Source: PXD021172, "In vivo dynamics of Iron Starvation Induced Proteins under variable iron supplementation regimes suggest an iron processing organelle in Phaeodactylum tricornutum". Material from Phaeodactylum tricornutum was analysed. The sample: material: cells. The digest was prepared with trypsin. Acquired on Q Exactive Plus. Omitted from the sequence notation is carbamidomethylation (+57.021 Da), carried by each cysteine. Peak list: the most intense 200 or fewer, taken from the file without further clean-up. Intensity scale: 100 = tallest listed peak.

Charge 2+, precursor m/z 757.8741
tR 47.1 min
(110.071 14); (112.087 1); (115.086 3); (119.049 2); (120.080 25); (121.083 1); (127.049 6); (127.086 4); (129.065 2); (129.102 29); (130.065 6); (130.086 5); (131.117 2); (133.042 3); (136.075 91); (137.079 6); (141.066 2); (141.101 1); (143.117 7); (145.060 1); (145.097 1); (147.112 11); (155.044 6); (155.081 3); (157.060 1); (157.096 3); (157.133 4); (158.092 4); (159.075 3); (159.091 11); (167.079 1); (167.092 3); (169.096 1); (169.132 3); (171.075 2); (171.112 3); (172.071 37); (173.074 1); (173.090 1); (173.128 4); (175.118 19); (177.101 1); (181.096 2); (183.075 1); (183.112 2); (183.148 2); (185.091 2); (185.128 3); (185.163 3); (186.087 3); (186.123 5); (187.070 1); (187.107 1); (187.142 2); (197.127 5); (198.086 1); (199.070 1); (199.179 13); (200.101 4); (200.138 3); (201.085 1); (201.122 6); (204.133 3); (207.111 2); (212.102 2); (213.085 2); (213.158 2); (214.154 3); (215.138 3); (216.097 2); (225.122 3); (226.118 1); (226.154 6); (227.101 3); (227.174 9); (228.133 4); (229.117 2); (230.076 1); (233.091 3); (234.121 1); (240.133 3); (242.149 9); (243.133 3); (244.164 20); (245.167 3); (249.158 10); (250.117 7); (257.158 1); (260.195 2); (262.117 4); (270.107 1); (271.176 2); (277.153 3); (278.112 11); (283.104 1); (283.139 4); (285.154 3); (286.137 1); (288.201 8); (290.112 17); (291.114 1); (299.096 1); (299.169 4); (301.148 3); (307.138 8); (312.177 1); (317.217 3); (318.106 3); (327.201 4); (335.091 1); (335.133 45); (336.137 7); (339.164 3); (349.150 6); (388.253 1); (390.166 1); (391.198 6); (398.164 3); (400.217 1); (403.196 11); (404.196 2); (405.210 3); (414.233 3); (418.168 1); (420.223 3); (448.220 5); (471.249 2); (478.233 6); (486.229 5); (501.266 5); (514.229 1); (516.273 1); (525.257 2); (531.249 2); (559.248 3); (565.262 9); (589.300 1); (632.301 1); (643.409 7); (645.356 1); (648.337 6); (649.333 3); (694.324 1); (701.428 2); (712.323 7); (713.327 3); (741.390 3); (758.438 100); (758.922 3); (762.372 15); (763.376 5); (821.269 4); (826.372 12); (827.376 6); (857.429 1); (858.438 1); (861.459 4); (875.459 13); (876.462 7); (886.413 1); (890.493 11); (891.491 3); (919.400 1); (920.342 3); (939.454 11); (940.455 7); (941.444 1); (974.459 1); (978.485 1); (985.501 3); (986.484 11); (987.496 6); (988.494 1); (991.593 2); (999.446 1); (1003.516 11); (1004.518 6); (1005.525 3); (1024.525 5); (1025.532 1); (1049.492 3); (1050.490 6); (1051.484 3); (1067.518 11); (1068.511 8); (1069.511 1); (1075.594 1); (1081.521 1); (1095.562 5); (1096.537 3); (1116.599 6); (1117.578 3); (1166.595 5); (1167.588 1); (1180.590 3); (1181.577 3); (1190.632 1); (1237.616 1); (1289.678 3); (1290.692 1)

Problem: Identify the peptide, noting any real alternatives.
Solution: GNYIQLNFSSM(ox)PK
Chance of being right: 0.90

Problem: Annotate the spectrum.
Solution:
136.08,Imm-Y
335.13,b3
172.07,b2
129.10,y1-H2O
120.08,Imm-F
244.16,y2
762.37,y7-CH4SO
875.46,y8-CH4SO
826.37,y7
1003.52,y9-CH4SO
939.45,y8
147.11,y1
1067.52,y9
249.16,internal YI-CO
565.26,y5
242.15,internal IQ
307.14,a3
336.14,b3 isotope
876.46,y8-CH4SO isotope
940.46,y8 isotope
712.32,y6
1004.52,y9-CH4SO isotope
1050.49,y9-NH3
391.20,y3
478.23,y4
1116.60,y10-CH4SO
137.08,Imm-Y isotope
226.15,y2-H2O
155.04,b2-NH3
827.38,y7 isotope
448.22,b4
130.09,y1-NH3
501.27,y5-CH4SO
763.38,y7-CH4SO isotope
262.12,internal NF
228.13,internal LN
327.20,y3-CH4SO
414.23,y4-CH4SO
420.22,a4
559.25,b5-NH3
405.21,internal YIQ
1051.48,y9-NH3 isotope
1180.59,y10
318.11,b3-NH3
277.15,internal YI
1049.49,y9-H2O
713.33,y6 isotope
1005.53,y9-CH4SO 2nd isotope
214.15,internal IQ-CO
200.14,internal LN-CO
245.17,y2 isotope
525.26,y9-H2O^2
121.08,Imm-F isotope
694.32,y6-H2O
173.07,b2 isotope
234.12,internal NF-CO
Probable co-eluting peptide: NYAAAYCTGLLAAR (2+, m/z 757.87): y1 175.12, b2 278.11, b3 349.15, y7 701.43, y8 861.46, y9 1024.53, y10 1095.56, y11 1166.60